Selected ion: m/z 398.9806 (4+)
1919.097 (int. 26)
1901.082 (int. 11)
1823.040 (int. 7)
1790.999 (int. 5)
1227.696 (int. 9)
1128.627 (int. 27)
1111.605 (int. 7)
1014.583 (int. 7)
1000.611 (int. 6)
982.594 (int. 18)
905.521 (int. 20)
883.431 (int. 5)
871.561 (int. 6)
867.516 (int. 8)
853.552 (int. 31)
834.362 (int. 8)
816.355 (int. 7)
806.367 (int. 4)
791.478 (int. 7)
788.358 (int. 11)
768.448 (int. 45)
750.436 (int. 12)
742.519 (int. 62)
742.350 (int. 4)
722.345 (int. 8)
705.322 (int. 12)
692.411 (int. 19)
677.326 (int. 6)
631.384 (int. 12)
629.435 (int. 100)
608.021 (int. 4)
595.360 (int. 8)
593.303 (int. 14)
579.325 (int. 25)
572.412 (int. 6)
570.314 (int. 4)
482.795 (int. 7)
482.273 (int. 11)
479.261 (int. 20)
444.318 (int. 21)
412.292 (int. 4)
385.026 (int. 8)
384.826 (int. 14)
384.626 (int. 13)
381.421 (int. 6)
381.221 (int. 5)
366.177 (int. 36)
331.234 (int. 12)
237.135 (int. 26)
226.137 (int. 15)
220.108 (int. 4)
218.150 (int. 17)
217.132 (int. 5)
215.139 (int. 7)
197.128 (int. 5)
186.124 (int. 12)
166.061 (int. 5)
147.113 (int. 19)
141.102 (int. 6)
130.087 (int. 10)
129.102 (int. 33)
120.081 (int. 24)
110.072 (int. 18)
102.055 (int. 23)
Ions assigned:
* 147.113 = y1
* 218.150 = y2
* 331.234 = y3
* 444.318 = y4
* 572.412 = y5
* 629.435 = y6
* 742.519 = y7
* 871.561 = y8
* 1000.611 = y9
* 237.135 = b2
* 366.177 = b3
* 479.261 = b4
* 593.303 = b5
* 722.345 = b6
* 129.102 = y1-H2O
* 130.087 = y1-NH3
* 853.552 = y8-H2O
* 982.594 = y9-H2O
* 705.322 = b6-NH3
* 834.362 = b7-NH3
* 186.124 = int. GK
* 412.292 = int. IGKL
* 102.055 = imm E
* 110.072 = imm H
Candidate sequences:
1) VHELNEEIGKLLAK (very strong)
Formula: C71H121N19O22
Calculated monoisotopic mass: 1591.8934 Da
Error: -0.0 ppm
Intensity explained: 55%
Bond coverage: 12 of 13
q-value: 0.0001
Observed mass: 1591.893 Da
Order not shown by the fragments: V1-H2

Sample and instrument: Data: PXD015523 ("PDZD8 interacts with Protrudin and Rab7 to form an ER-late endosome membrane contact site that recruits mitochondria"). Material from Homo sapiens was analysed. Sample details: strain: HCT116; material: cells; treatment: DSP crosslinking; extract: immunoprecipitation, on-bead tryptic digest. The protein sample was treated with trypsin for digestion. Instrument of acquisition: Q Exactive Plus. Processing: isotope clusters collapsed and converted to charge 1; other peaks left as measured.